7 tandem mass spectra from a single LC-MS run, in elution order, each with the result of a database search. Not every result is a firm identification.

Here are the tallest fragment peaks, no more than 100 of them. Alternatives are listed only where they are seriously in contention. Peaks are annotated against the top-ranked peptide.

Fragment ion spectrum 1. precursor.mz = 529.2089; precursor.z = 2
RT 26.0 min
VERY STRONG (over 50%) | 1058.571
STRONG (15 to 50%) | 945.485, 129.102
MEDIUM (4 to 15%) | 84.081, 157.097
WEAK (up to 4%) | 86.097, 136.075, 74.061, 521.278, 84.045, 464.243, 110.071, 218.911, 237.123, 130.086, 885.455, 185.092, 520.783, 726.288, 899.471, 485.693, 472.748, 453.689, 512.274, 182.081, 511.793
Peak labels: none
Top hit: unassigned

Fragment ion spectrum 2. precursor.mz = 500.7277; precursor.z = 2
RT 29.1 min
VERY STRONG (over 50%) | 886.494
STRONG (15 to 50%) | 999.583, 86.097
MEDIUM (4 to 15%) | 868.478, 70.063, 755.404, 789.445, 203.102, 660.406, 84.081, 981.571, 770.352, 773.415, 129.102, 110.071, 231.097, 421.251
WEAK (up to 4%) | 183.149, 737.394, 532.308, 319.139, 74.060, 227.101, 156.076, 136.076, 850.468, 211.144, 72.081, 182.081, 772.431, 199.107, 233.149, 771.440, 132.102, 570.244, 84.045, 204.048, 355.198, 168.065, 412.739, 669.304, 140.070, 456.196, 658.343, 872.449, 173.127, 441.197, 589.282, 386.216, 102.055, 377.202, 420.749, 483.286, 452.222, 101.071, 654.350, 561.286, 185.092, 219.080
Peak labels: 182.081 = y1+ +Y | 319.139 = y2+ +H | 456.196 = y3+ +H | 570.244 = y4+ +N | 669.304 = y5+ +V | 770.352 = y6+ +T | 231.097 = b2+ +TE | 441.197 = y7-H2O++ | 74.060 = a1+ | 203.102 = a2+ | 72.081 = immonium V | 84.045 = immonium E-H2O | 102.055 = immonium E | 110.071 = immonium H | 136.076 = immonium Y
Top hit: TETVNHHY
Estimated confidence: highly likely, 90%
Modifications: none
Intensity explained: 14%
Backbone bonds with an ion: 6 of 7
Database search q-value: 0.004
Stretches of unproven order: T1-E2

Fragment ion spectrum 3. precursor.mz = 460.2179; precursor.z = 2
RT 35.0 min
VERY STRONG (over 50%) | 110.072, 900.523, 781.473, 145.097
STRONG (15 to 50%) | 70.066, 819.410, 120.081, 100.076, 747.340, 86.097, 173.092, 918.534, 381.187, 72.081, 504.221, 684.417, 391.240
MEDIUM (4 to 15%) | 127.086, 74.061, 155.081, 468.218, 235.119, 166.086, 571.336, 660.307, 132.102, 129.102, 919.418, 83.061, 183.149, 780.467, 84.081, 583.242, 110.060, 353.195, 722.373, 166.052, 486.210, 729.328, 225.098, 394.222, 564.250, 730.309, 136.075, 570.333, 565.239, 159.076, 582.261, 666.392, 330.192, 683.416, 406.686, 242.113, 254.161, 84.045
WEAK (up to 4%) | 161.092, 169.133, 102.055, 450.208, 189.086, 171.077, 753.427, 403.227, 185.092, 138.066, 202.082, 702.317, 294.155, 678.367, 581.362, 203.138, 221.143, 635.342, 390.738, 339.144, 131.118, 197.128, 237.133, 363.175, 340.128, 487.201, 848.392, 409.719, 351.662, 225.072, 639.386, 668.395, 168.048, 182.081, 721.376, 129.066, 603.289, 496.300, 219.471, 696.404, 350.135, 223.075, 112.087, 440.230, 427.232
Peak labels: 166.086 = y1+ +F | 504.221 = y4+ +HSN | 603.289 = y5+ +V | 660.307 = y6+ +G | 747.340 = y7+ +S | 848.392 = y8+ +T | 173.092 = b2+ +AT | 350.135 = y3-NH3+ | 486.210 = y4-H2O+ | 487.201 = y4-NH3+ | 729.328 = y7-H2O+ | 730.309 = y7-NH3+ | 155.081 = b2-H2O+ | 242.113 = b3-H2O+ | 145.097 = a2+ | 294.155 = internal GVH | 381.187 = internal SGVH | 72.081 = immonium V | 74.061 = immonium T | 110.072 = immonium H | 120.081 = immonium F
Top hit: ATSGVHSNF
Estimated confidence: almost certain, 99%
Modifications: none
Intensity explained: 38%
Backbone bonds with an ion: 6 of 8
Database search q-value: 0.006
Stretches of unproven order: H6-N8

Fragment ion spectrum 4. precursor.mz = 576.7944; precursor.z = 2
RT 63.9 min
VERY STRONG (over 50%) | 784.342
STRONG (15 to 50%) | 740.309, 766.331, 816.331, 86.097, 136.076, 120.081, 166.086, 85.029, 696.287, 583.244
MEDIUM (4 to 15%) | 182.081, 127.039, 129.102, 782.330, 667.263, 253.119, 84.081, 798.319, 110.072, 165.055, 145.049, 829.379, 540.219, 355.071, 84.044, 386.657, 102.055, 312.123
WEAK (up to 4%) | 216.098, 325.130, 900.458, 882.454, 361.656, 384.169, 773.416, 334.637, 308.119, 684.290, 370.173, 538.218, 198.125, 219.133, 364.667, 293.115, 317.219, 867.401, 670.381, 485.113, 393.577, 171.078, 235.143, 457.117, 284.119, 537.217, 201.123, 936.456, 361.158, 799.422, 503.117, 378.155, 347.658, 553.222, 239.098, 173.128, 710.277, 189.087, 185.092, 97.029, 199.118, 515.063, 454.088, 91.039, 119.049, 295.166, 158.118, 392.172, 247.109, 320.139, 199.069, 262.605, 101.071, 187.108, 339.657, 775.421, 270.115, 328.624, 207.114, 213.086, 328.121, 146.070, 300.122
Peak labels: none
Top hit: unassigned

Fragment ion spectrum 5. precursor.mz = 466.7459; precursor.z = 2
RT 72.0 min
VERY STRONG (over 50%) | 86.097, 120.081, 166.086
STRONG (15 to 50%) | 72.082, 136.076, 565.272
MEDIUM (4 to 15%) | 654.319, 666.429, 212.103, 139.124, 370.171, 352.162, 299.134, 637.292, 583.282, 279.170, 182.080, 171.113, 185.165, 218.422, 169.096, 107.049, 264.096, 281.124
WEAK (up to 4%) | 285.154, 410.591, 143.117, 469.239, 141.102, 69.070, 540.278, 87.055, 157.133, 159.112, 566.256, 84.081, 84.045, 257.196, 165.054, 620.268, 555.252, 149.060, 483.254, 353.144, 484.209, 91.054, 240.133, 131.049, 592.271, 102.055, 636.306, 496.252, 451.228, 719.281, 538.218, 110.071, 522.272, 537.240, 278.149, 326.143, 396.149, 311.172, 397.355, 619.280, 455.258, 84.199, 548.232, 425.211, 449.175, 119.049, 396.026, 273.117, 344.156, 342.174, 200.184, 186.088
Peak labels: 166.086 = y1+ +F | 279.170 = y2+ +I | 171.113 = b2+ +VA | 285.154 = b3+ +N | 496.252 = b5+ +PN | 583.282 = b6+ +S | 654.319 = b7+ +A | 565.272 = b6-H2O+ | 566.256 = b6-NH3+ | 636.306 = b7-H2O+ | 637.292 = b7-NH3+ | 143.117 = a2+ | 186.088 = internal AN | 212.103 = internal NP | 273.117 = internal NSA | 281.124 = internal PNS-H2O | 299.134 = internal PNS | 326.143 = internal NPN | 370.171 = internal PNSA | 483.254 = internal PNSAI | 72.082 = immonium V | 86.097 = immonium L/I | 87.055 = immonium N | 120.081 = immonium F
Top hit: VANPNSAIF
Estimated confidence: highly likely, 90%
Modifications: none
Intensity explained: 70%
Backbone bonds with an ion: 6 of 8
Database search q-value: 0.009
Stretches of unproven order: V1-A2, P4-N5

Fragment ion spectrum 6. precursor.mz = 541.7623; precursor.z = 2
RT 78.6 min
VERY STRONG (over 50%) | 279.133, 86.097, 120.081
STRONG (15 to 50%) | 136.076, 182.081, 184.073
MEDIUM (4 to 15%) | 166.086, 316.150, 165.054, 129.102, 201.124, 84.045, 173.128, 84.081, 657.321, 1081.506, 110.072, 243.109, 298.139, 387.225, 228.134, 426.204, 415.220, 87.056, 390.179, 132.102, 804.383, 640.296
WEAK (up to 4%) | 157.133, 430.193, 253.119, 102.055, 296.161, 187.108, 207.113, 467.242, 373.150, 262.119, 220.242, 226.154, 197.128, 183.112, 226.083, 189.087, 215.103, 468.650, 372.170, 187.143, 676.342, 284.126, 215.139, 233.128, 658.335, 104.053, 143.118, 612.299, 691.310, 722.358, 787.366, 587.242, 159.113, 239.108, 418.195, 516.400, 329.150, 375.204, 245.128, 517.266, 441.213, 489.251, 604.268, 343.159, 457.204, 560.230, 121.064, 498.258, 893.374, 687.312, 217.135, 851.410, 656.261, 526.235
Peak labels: 182.081 = y1+ +Y | 279.133 = y2+ +P | 426.204 = y3+ +F | 201.124 = b2+ +LS | 316.150 = b3+ +D | 415.220 = b4+ +V | 657.321 = b6+ +QN | 804.383 = b7+ +F | 183.112 = b2-H2O+ | 298.139 = b3-H2O+ | 640.296 = b6-NH3+ | 787.366 = b7-NH3+ | 173.128 = a2+ | 387.225 = a4+ | 187.108 = internal DV-CO | 215.103 = internal DV | 217.135 = internal FP-CO | 228.134 = internal VQ | 243.109 = internal QN | 245.128 = internal FP | 262.119 = internal NF | 343.159 = internal DVQ | 390.179 = internal QNF | 430.193 = internal SDVQ | 457.204 = internal DVQN | 84.045 = immonium Q-NH3 | 86.097 = immonium L/I | 87.056 = immonium N | 120.081 = immonium F | 136.076 = immonium Y
Top hit: LSDVQNFPY
Estimated confidence: highly likely, 95%
Modifications: none
Intensity explained: 72%
Backbone bonds with an ion: 6 of 8
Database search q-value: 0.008
Stretches of unproven order: L1-S2, Q5-N6

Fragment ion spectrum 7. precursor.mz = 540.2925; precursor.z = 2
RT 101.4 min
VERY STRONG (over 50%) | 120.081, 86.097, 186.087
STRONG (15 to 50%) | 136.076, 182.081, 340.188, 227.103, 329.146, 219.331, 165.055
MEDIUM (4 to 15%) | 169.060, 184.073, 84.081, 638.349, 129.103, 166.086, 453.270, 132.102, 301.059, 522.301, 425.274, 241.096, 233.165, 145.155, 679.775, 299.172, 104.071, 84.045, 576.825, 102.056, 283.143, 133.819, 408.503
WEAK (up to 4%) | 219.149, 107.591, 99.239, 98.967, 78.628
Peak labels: 182.081 = y1+ +Y | 329.146 = y2+ +F | 186.087 = b2+ +GQ | 299.172 = b3+ +I | 638.349 = b6+ +PEL | 169.060 = b2-NH3+ | 227.103 = internal PE | 340.188 = internal IPE | 453.270 = internal IPEL | 84.045 = immonium E-H2O | 86.097 = immonium L/I | 102.056 = immonium E | 120.081 = immonium F | 136.076 = immonium Y
Top hit: GQIPELIFY
Estimated confidence: about even, 50%
Runners-up: GQIPEIIFY [less likely, 35%]

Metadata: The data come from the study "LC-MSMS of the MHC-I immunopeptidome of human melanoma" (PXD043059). Origin (species): Homo sapiens. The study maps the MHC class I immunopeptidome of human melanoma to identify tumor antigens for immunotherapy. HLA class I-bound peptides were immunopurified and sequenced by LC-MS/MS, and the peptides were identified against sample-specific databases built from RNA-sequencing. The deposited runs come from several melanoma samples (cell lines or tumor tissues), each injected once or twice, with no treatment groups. A protease was not used on the sample before the peptides were measured. MS instrument: orbitrap.